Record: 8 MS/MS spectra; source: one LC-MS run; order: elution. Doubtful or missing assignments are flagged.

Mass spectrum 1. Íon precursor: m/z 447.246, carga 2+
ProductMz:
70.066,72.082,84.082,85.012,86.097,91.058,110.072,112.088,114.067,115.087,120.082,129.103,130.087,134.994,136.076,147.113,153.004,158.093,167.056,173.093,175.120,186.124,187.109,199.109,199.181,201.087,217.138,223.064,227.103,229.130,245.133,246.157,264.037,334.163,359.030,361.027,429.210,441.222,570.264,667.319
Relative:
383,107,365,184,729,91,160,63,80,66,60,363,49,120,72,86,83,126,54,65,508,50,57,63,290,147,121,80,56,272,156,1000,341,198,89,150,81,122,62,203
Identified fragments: 175.120 = y1 | 441.222 = y3 | 570.264 = y4 | 667.319 = y5 | 334.163 = y5++ | 158.093 = y1-NH3 | 199.181 = a2 | 70.066 = imm(P) | 86.097 = imm(L/I) | 110.072 = imm(H) | 112.088 = imm(R-NH3)
Best candidate: LLPEHER
Confidence in the match: moderate, 75%
Could also be: anything else, very weak, 25%

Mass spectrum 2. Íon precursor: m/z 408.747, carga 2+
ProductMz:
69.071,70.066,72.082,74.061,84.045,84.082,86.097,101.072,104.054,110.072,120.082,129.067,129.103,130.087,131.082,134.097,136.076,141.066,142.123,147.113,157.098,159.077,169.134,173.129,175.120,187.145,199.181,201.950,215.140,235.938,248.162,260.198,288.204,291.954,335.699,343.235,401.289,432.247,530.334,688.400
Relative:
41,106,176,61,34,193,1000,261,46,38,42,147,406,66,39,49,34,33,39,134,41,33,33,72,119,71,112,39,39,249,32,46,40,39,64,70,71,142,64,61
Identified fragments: 147.113 = y1 | 248.162 = y2 | 432.247 = y4 | 215.140 = b2 | 129.103 = y1-H2O | 130.087 = y1-NH3 | 187.145 = a2 | 70.066 = imm(P) | 74.061 = imm(T) | 84.082 = imm(K-NH3) | 86.097 = imm(L/I)
Best candidate: ITGIPSTK
Confidence in the match: weak, 55%
Could also be: anything else, weak, 45%

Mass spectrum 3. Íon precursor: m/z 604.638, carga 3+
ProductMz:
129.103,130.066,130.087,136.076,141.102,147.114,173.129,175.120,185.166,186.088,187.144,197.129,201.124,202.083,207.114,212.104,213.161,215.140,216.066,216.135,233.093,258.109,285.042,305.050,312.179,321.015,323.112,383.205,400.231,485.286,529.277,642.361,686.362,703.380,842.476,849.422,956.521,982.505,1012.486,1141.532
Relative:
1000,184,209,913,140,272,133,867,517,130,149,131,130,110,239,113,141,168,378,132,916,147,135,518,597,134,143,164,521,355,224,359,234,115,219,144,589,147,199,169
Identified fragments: 175.120 = y1 | 485.286 = y4 | 686.362 = y6 | 849.422 = y7 | 1012.486 = y8 | 1141.532 = y9 | 213.161 = b2 | 185.166 = a2 | 136.076 = imm(Y)
Best candidate: VIENSKEYYSNPNVR
Confidence in the match: very strong, 98%
Could also be: -
Formula: C79H122N22O27 | Residues whose order the peaks leave open: V1-I2, E3-K6, S10-N11, P12-V14

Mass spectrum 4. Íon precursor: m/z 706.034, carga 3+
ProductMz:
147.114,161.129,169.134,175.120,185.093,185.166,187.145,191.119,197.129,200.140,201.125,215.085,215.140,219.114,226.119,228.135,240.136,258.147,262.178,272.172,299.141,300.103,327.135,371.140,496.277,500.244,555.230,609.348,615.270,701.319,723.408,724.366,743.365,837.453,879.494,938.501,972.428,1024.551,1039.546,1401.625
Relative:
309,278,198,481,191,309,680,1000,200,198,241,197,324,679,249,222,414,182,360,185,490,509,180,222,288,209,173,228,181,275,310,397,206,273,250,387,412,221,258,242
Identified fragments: no ion series assigned
Best candidate: unidentified

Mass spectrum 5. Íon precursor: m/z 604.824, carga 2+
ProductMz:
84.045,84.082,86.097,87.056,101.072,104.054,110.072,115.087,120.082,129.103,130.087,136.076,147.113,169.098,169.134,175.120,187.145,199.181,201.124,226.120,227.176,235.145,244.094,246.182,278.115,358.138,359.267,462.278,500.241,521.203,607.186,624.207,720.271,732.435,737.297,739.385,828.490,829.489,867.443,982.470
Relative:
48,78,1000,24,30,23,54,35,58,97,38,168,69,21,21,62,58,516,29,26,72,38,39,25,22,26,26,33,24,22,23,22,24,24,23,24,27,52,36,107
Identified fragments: no ion series assigned
Best candidate: no reliable match

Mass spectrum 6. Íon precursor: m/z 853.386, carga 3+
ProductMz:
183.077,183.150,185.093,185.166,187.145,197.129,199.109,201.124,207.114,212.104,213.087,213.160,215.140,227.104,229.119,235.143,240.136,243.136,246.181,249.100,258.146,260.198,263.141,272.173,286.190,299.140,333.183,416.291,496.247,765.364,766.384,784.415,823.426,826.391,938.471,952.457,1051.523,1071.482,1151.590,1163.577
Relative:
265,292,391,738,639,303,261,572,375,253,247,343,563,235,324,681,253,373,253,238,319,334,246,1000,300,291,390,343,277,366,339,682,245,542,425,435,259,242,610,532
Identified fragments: 333.183 = y3 | 496.247 = y4 | 826.391 = y7 | 263.141 = b2 | 258.146 = y2-H2O | 235.143 = a2
Best candidate: YVSLDQGNANVYYNMGC(cam)IYGEK
Confidence in the match: weak, 60%
Could also be: anything else, weak, 40%

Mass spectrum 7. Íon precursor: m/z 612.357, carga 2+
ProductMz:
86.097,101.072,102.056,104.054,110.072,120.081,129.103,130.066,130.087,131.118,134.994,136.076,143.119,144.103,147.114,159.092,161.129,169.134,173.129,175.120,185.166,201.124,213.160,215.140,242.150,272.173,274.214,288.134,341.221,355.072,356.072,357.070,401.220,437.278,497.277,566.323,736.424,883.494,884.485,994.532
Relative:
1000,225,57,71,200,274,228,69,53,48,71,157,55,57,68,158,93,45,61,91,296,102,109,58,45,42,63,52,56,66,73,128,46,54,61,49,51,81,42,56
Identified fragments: no ion series assigned
Best candidate: none found

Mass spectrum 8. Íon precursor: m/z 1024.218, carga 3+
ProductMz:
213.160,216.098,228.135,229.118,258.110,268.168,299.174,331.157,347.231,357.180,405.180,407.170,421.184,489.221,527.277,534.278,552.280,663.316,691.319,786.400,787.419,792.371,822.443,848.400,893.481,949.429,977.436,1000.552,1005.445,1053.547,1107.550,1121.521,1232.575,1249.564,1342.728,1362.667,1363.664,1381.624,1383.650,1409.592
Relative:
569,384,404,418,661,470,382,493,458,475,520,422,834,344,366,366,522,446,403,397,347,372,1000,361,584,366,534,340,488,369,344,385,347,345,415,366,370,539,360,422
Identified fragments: 534.278 = y4 | 663.316 = y5 | 792.371 = y6 | 1121.521 = y9 | 1249.564 = y10 | 1362.667 = y11 | 1000.552 = y17++ | 213.160 = b2 | 527.277 = b5 | 1232.575 = y10-NH3 | 786.400 = y13-NH3++ | 1053.547 = b11-H2O | 299.174 = internal-LNA | 357.180 = internal-LQD | 1363.664 = y11 iso1
Best candidate: IVADQAGMIATILNALLLQDTLEEC(cam)NIK
Confidence in the match: strong, 90%
Could also be: -
Formula: C133H228N34O44S2 | Residues whose order the peaks leave open: I1-V2, A3-Q5, A6-T11, I12-L17, D20-L22, C25-K28

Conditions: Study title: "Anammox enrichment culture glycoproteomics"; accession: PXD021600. Species in the dataset: Candidatus Kuenenia stuttgartensis and Candidatus Brocadia sapporoensis. Sample conditions: material: enrichment culture biomass. Proteolytic enzyme: trypsin. Fragmentation by HCD; spectra measured on Q Exactive.